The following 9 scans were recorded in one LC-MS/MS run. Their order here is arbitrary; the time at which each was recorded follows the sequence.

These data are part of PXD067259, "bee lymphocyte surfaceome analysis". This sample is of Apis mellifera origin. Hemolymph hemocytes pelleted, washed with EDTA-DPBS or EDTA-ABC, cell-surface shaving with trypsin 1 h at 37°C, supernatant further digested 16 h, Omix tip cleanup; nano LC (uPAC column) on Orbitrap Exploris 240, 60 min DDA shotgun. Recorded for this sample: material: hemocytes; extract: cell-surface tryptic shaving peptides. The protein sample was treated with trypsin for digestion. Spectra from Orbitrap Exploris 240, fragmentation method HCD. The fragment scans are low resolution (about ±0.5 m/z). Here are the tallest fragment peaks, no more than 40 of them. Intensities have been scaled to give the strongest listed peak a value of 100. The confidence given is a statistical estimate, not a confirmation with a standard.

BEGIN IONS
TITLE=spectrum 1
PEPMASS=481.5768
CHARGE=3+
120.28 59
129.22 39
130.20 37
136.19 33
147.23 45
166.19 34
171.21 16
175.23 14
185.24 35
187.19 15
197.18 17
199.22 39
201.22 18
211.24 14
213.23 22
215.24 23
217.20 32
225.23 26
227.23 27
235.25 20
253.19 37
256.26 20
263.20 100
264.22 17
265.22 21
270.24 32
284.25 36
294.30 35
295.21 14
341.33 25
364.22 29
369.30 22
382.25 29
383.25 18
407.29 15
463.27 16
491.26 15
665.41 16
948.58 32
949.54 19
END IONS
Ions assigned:
y1 147.23
y2 294.30
y3 407.29
y5 665.41
y8 948.58
y1-H2O 129.22
b2-H2O 225.23
a2 215.24
F immonium 120.28
y8 iso1 949.54
Top candidate: IEDHPSVEELFK
Confidence: firm, 99%
Elution time: 31.1 minutes

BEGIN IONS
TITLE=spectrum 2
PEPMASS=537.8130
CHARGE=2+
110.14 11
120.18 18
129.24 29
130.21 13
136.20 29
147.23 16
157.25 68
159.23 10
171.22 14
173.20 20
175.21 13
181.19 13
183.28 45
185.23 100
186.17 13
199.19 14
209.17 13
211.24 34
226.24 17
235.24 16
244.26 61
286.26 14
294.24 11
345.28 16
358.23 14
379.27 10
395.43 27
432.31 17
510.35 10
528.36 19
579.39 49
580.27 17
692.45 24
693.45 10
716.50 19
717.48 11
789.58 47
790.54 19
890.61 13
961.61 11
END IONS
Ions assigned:
y1 147.23
y2 244.26
y3 345.28
y4 432.31
y5 579.39
y6 692.45
y7 789.58
y7 2+ 395.43
y8 890.61
y9 961.61
b2 185.23
b3 286.26
y1-H2O 129.24
y2-H2O 226.24
a2 157.25
F immonium 120.18
y5 iso1 580.27
y6 iso1 693.45
y7 iso1 790.54
Top candidate: IATPIFSTPK
Confidence: firm, 99%
Elution time: 28.1 minutes

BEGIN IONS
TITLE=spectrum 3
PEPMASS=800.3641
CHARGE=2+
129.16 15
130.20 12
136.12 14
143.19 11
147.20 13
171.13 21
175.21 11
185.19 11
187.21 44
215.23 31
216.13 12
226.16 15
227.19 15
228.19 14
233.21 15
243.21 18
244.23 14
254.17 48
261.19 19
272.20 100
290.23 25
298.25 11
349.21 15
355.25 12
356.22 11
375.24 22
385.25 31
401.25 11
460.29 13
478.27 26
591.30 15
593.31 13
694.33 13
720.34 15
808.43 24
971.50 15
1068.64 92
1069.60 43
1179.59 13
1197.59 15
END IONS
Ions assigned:
y1 147.20
y3 349.21
y4 478.27
y5 593.31
y6 694.33
y7 808.43
y8 971.50
y9 1068.64
y10 1197.59
b3 290.23
y1-H2O 129.16
y4-H2O 460.29
y10-H2O 1179.59
b2-H2O 171.13
b3-H2O 272.20
b4-H2O 385.25
a4 375.24
Y immonium 136.12
y9 iso1 1069.60
Top candidate: STTLEPYNTDEMAK
Confidence: firm, 99%
Elution time: 19.5 minutes

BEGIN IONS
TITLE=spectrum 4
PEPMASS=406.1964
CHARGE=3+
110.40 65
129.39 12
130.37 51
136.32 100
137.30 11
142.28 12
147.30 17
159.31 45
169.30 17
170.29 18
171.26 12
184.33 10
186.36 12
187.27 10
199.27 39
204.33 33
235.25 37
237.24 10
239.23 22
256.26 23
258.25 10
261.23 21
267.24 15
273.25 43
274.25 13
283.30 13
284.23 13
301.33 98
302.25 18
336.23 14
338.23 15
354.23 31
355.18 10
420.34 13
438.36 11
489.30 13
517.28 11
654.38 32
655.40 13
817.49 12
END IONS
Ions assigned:
y1 147.30
y2 204.33
y3 301.33
y4 438.36
y6 654.38
y7 817.49
y2-H2O 186.36
y4-H2O 420.34
a2 273.25
b2-H2O or y3-H2O 283.30
H immonium 110.40
Y immonium 136.32
W immonium 159.31
y6 iso1 655.40
Top candidate: NWVYSEHPGK
Confidence: firm, 99%
Elution time: 12.5 minutes

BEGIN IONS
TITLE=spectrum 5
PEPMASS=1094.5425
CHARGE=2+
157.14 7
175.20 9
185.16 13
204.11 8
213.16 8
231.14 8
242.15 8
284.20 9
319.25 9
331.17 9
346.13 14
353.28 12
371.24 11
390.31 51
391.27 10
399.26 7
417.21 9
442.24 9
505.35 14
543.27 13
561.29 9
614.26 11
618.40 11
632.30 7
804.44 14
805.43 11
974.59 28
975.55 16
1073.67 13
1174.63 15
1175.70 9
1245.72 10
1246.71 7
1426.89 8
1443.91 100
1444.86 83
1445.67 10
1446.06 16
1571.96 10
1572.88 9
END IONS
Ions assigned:
y1 175.20
y3 319.25
y4 390.31
y5 505.35
y6 618.40
y7 804.44
y9 974.59
y10 1073.67
y11 1174.63
y12 1245.72
y14 1443.91
y16 1571.96
b2 185.16
y14-NH3 1426.89
y4 iso1 391.27
y9 iso1 975.55
y11 iso1 1175.70
y12 iso1 1246.71
y14 iso1 1444.86
y16 iso1 1572.88
Top candidate: IATEDSGAPTATVGLWIDAGSR
Confidence: firm, 99%
Elution time: 43.7 minutes

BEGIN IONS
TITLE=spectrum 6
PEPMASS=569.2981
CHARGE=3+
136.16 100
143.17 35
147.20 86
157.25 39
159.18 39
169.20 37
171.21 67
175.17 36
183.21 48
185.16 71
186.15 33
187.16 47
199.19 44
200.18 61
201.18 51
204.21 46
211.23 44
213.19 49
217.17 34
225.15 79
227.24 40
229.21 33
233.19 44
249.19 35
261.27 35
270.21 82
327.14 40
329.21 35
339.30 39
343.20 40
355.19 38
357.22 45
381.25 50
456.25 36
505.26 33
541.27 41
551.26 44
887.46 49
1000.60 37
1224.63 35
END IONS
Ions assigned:
y1 147.20
y3 381.25
y7 887.46
y8 1000.60
y10 1224.63
b2 171.21
b3 270.21
b10 2+ 541.27
a2 143.17
Top candidate: IGVLVSHLDFEDSFK
Confidence: firm, 99%
Elution time: 45.7 minutes

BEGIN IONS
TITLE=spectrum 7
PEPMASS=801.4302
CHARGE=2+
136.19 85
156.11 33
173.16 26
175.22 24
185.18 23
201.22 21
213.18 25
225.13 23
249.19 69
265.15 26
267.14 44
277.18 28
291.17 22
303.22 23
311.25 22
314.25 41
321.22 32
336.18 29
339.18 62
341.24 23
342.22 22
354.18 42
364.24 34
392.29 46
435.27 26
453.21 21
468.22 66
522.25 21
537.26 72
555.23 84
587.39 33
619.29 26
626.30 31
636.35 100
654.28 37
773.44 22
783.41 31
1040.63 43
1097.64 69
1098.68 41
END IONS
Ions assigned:
y1 175.22
y5 587.39
y9 1040.63
y10 1097.64
b2 277.18
b3 392.29
b7 773.44
a2 249.19
a3 364.24
Y immonium 136.19
y10 iso1 1098.68
Top candidate: LYDLGPNEIGELIR
Confidence: firm, 99%
Elution time: 47.9 minutes

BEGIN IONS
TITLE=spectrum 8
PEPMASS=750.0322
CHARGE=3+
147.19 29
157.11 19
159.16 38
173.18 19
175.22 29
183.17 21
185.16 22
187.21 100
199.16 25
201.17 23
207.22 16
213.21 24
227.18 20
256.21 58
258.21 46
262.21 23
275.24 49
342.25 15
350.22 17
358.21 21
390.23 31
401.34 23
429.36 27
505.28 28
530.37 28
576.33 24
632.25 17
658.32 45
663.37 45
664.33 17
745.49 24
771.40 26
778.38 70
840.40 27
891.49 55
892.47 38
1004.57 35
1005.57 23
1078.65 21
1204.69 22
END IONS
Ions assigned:
y1 147.19
y3 275.24
y4 390.23
y5 505.28
y6 576.33
y7 663.37
y8 778.38
y9 891.49
y10 1004.57
y12 1204.69
b2 175.22
y2-NH3 201.17
y3-NH3 258.21
b2-H2O 157.11
b3-H2O 256.21
y7 iso1 664.33
y9 iso1 892.47
y10 iso1 1005.57
Top candidate: SSVPSSEEQISILLDSADDGAK
Confidence: firm, 99%
Elution time: 45.9 minutes

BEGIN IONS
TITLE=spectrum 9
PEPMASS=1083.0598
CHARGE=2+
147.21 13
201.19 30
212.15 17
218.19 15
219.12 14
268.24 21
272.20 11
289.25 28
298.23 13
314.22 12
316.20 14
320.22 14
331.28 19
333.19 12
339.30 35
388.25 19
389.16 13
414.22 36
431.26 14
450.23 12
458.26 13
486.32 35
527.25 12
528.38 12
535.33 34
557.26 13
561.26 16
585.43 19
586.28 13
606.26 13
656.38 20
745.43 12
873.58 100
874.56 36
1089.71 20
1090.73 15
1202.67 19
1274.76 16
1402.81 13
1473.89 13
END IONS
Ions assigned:
y1 147.21
y2 218.19
y3 289.25
y4 388.25
y5 535.33
y9 873.58
y11 1089.71
y12 1202.67
y14 1402.81
y15 1473.89
b2 201.19
b3 316.20
y3-NH3 272.20
b3-H2O 298.23
b5-H2O 527.25
b5-NH3 528.38
b7-H2O 745.43
y9 iso1 874.56
y11 iso1 1090.73
Top candidate: ISDQTFAEALSEPGLAFVAAK
Confidence: firm, 99%
Elution time: 49.8 minutes